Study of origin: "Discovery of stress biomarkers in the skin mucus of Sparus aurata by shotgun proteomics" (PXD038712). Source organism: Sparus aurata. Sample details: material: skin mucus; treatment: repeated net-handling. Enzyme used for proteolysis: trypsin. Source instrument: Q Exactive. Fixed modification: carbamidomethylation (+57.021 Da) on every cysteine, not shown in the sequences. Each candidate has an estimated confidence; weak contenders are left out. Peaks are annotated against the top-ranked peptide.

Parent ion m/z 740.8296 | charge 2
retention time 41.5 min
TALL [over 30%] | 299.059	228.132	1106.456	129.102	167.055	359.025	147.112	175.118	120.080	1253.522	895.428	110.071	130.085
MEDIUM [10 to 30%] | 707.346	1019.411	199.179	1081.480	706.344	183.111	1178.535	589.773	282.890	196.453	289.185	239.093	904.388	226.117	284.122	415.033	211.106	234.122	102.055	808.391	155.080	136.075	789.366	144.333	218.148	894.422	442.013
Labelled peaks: y1 = 147.112, y2 = 218.148, y3 = 289.185, y7 = 789.366, y8 = 904.388, y9 = 1019.411, y10 = 1106.456, y11 = 1253.522, b2 = 228.132, y1-H2O = 129.102, y1-NH3 = 130.085, b2-NH3 = 211.106, Imm-E = 102.055, Imm-F = 120.080
Peptide: LNFSDDEENQAAK [firm, 99%]
Molecular formula: C61H93N17O26
Calculated mass: 1479.6478 Da
Precursor mass error: -2.1 ppm
Intensity explained: 40%
Bond coverage: 8 of 12
Source protein: Proline rich coiled-coil 2C (PRRC2C, A0A671UYW5)
Location: 359-371